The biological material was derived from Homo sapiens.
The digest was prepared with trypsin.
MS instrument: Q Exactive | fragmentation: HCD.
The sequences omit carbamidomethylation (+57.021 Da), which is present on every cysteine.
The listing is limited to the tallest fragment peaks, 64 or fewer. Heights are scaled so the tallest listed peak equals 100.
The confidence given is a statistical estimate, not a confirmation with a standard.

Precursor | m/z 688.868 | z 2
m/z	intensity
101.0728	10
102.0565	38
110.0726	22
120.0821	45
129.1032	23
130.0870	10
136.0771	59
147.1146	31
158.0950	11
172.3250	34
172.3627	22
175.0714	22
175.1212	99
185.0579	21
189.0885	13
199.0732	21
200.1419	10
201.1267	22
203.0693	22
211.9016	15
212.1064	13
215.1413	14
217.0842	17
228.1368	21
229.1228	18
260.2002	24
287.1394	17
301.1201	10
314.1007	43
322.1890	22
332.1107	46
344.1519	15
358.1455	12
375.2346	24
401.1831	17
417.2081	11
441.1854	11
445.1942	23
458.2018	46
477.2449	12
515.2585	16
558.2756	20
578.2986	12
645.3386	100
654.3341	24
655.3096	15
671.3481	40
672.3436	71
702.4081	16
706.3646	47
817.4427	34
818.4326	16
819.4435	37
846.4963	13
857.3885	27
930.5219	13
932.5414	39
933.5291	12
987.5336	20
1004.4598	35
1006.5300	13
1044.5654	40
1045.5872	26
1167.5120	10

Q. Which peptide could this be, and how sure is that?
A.
  DTDILLGATCGLK - confident, 99%

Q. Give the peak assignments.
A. 706.3646 is y7, 332.1107 is b3, 314.1007 is b3-H2O, 671.3481 is b6, 932.5414 is y9, 819.4435 is y8, 147.1146 is y1, 1045.5872 is y10, 260.2002 is y2, 445.1942 is b4, 129.1032 is y1-H2O, 199.0732 is b2-H2O, 558.2756 is b5, 217.0842 is b2, 189.0885 is a2, 578.2986 is y5, 477.2449 is y4, 130.0870 is y1-NH3

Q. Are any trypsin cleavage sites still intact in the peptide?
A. No missed cleavages.